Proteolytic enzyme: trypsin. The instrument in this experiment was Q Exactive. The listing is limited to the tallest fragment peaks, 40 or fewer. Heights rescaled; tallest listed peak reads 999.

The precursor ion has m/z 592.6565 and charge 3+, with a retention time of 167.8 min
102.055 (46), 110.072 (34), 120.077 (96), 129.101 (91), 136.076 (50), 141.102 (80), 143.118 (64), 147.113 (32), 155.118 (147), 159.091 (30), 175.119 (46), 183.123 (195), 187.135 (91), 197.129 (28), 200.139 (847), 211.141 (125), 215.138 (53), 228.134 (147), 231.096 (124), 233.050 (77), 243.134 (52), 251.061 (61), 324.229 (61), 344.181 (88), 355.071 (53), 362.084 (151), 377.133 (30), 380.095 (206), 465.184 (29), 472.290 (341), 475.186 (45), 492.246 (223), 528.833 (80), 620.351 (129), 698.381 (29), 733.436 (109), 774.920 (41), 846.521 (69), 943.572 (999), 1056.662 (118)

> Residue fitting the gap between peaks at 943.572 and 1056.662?
Gap of 113.090 observed, consistent with residue mass 113.084 for leucine or isoleucine (L/I).

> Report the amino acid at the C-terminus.
The residue is arginine (R).

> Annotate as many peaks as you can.
175.119: y1 +R | 620.351: y5 | 733.436: y6 +I | 846.521: y7 +L | 943.572: y8 +P | 472.290: y8²⁺ | 1056.662: y9 +L | 528.833: y9²⁺ | 774.920: y13²⁺ | 228.134: b2 +NI | 377.133: b3 +C(mmts) | 200.139: a2 | 215.138: int. EL-CO | 231.096: int. TE | 243.134: int. EL | 324.229: int. LLP | 344.181: int. TEL | 362.084: int. C(mmts)TE-H2O | 380.095: int. C(mmts)TE | 102.055: E immonium | 136.076: Y immonium

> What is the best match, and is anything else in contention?
NIC(mmts)TELLPLIKPYGR, 99%

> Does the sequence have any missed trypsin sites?
None present.

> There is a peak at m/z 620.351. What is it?
The signal at m/z 620.351 corresponds to y5, namely the last 5 residues (KPYGR), charge 1+.